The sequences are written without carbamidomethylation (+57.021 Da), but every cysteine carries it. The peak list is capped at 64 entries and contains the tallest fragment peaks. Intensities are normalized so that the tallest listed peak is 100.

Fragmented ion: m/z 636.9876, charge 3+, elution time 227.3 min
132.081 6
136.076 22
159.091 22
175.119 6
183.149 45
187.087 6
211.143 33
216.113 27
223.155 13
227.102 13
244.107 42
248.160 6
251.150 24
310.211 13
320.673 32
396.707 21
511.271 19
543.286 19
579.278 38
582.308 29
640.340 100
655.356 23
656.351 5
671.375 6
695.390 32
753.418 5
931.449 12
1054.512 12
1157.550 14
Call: GWQPIVAPEMEFYLTK [90%]
Modifications: none
Mass error: -4.3 ppm
Explained intensity: 36%
Cleavages seen: 6 of 15
Neutral mass: 1907.941 Da
Ion assignments:
132.081 6 unassigned
136.076 22 Y immonium
159.091 22 W immonium
175.119 6 unassigned
183.149 45 unassigned
187.087 6 unassigned
211.143 33 unassigned
216.113 27 a(2)+
223.155 13 unassigned
227.102 13 unassigned
244.107 42 b(2)+
248.160 6 y(2)+
251.150 24 unassigned
310.211 13 int(PIV)
320.673 32 unassigned
396.707 21 unassigned
511.271 19 unassigned
543.286 19 unassigned
579.278 38 y(9)++
582.308 29 b(5)+
640.340 100 unassigned
655.356 23 unassigned
656.351 5 unassigned
671.375 6 y(5)+
695.390 32 unassigned
753.418 5 unassigned
931.449 12 y(7)+
1054.512 12 unassigned
1157.550 14 y(9)+

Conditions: Organism(s): Pseudomonas putida KT2440. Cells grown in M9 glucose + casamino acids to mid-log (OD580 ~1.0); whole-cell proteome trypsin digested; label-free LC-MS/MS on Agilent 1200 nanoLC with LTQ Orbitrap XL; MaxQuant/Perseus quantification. The protease used was trypsin. Instrument for these spectra: LTQ Orbitrap XL.